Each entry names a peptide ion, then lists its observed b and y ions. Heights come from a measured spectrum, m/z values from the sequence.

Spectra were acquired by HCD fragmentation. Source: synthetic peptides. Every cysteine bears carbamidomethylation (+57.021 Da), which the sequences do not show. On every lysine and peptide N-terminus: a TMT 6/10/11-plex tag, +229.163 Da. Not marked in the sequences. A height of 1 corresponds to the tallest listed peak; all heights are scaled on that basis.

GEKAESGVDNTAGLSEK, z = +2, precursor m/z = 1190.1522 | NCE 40
1445.764 : 0.17 b10
1331.721 : 0.44 b9
1216.694 : 0.18 b8
1163.611 : 0.09 y9
1117.625 : 0.32 b7
1060.604 : 0.18 b6
1048.584 : 0.41 y8
973.572 : 0.39 b5
934.541 : 0.13 y7
844.529 : 0.35 b4
837.939 : 0.11 b13^2
833.493 : 0.28 y6
773.909 : 0.11 b11^2
773.492 : 0.56 b3
762.456 : 0.50 y5
723.385 : 0.17 b10^2
705.434 : 0.16 y4
592.350 : 0.58 y3
505.318 : 0.37 y2
416.234 : 0.25 b2
376.276 : 1.00 y1
287.192 : 0.15 b1

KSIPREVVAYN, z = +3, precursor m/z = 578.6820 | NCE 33
1147.611 : 0.01 y10
947.495 : 0.06 y8
801.493 : 0.30 b10^2
719.961 : 1.00 b9^2
684.442 : 0.43 b8^2
634.908 : 0.16 b7^2
587.428 : 0.01 b1
585.374 : 0.06 b6^2
520.853 : 0.03 b5^2
394.276 : 0.17 b3^2
367.161 : 0.02 y3
337.734 : 0.08 b2^2
296.124 : 0.22 y2
294.218 : 0.05 b1^2
133.061 : 0.51 y1

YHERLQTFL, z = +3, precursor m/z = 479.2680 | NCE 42
1056.579 : 0.02 b6
815.436 : 0.03 b4
659.335 : 0.20 b3
579.317 : 0.07 b7^2
530.292 : 0.31 b2
528.793 : 0.77 b6^2
464.764 : 0.34 b5^2
408.222 : 1.00 b4^2
393.234 : 0.47 b1
330.171 : 0.09 b3^2
279.170 : 0.10 y2
265.650 : 0.16 b2^2
132.102 : 0.50 y1

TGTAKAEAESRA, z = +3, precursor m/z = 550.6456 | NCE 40
733.348 : 0.13 y7
702.890 : 0.23 b10^2
662.310 : 0.11 y6
660.359 : 0.33 y11^2
659.374 : 0.83 b9^2
631.849 : 0.06 y10^2
594.853 : 0.53 b8^2
581.325 : 0.09 y9^2
560.324 : 0.13 b4
559.335 : 0.79 b7^2
533.268 : 0.27 y5
494.813 : 0.23 b6^2
489.287 : 0.13 b3
462.231 : 0.11 y4
459.295 : 0.29 b5^2
388.239 : 0.07 b2
333.188 : 1.00 y3
331.218 : 0.14 b1
246.156 : 0.03 y2

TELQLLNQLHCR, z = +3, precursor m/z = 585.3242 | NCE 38
1169.673 : 0.01 b8
1053.562 : 0.04 y8
1041.614 : 0.03 b7
940.478 : 0.15 y7
927.571 : 0.06 b6
827.394 : 0.43 y6
814.487 : 0.38 b5
713.351 : 0.16 y5
701.403 : 1.00 b4
585.293 : 0.25 y4
573.345 : 0.58 b3
472.209 : 0.40 y3
470.743 : 0.02 y7^2
460.260 : 0.56 b2
414.201 : 0.05 y6^2
357.179 : 0.01 y5^2
335.150 : 0.24 y2
331.218 : 0.05 b1
293.150 : 0.03 y4^2
236.608 : 0.11 y3^2
175.119 : 0.14 y1

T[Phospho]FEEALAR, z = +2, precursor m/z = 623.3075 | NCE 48
887.375 : 0.01 b5
835.431 : 0.04 y7
816.338 : 0.03 b4
688.362 : 0.07 y6
687.295 : 0.03 b3
559.320 : 0.16 y5
558.253 : 0.01 b2
430.277 : 0.33 y4
411.184 : 0.06 b1
359.240 : 0.07 y3
246.156 : 0.16 y2
175.119 : 1.00 y1

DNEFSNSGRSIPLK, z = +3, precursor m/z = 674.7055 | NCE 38
1080.479 : 0.04 b8
1023.458 : 0.03 b7
936.426 : 0.07 b6
839.460 : 0.13 y13^2
823.920 : 0.02 b13^2
822.383 : 0.08 b5
786.529 : 0.08 y5
782.438 : 0.02 y12^2
767.378 : 0.01 b12^2
735.351 : 0.13 b4
717.917 : 0.09 y11^2
699.497 : 0.07 y4
662.310 : 0.09 b10^2
644.383 : 0.05 y10^2
618.794 : 0.14 b9^2
600.867 : 0.01 y9^2
588.283 : 0.28 b3
586.413 : 1.00 y3
543.845 : 0.04 y8^2
500.329 : 0.04 y7^2
489.360 : 0.15 y2
471.819 : 0.02 y6^2
459.240 : 0.10 b2
376.276 : 0.55 y1
345.197 : 0.34 b1
293.710 : 0.18 y3^2